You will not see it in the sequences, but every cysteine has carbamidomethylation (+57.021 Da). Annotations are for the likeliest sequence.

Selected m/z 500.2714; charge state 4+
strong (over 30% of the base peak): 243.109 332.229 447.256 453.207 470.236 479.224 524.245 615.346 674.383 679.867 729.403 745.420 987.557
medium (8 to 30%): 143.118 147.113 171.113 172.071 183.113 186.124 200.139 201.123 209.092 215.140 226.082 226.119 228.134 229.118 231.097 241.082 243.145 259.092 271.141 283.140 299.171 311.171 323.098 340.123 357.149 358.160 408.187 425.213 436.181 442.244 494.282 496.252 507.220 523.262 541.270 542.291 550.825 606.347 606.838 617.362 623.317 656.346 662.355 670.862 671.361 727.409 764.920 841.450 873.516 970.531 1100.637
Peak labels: 147.113 y1 +K, 332.229 y3 +GK, 447.256 y4 +D, 617.362 y6 +GI, 674.383 y7 +G, 745.420 y8 +A, 873.516 y9 +K, 987.557 y10 +N, 494.282 y10++, 1100.637 y11 +I, 550.825 y11++, 615.346 y12++ +E, 679.867 y13++ +E, 729.403 y14++ +V, 764.920 y15++ +A, 172.071 b2 +NG, 243.109 b3 +A, 357.149 b4 +N, 470.236 b5 +L, 541.270 b6 +A, 727.409 y8-H2O, 970.531 y10-NH3, 606.838 y12-NH3++, 670.862 y13-H2O++, 226.082 b3-NH3, 340.123 b4-NH3, 453.207 b5-NH3, 523.262 b6-H2O, 524.245 b6-NH3, 623.317 b7-NH3, 442.244 a5, 143.118 internal-AV-CO, 171.113 internal-AV, 186.124 internal-GK, 200.139 internal-KA, 201.123 internal-VE-CO, 228.134 internal-NL, 229.118 internal-VE, 231.097 internal-EE-CO, 241.082 internal-EE-H2O, 243.145 internal-NK, 259.092 internal-EE, 299.171 internal-ANL, 358.160 internal-VEE, 671.361 y13-H2O++ M+1
Peptide candidates:
1. NGANLAVEEINKAGGIDGKK [0.99]
PTMs: none | Formula: C84H144N26O30 | Theoretical neutral mass: 1997.0542 Da | Bond coverage: 16 of 19 | Protein: ABC transporter substrate-binding protein (IGS65_000420, A0AAX1K2I9) | Position in protein: 61-80 | Neutral mass: 1997.056 Da | Order not fixed by the main ion series: N1-G2, G15-I16, G18-K19

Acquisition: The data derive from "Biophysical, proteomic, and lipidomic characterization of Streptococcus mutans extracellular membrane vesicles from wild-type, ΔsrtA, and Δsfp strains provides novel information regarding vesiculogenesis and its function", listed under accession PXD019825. Origin (species): Streptococcus mutans serotype C. Sample conditions: material: cytoplasmic membrane; medium: Terleckyj defined medium; genotype: srtA deletion. Protease for the digest: trypsin. The experiment used Q Exactive HF as its mass spectrometer.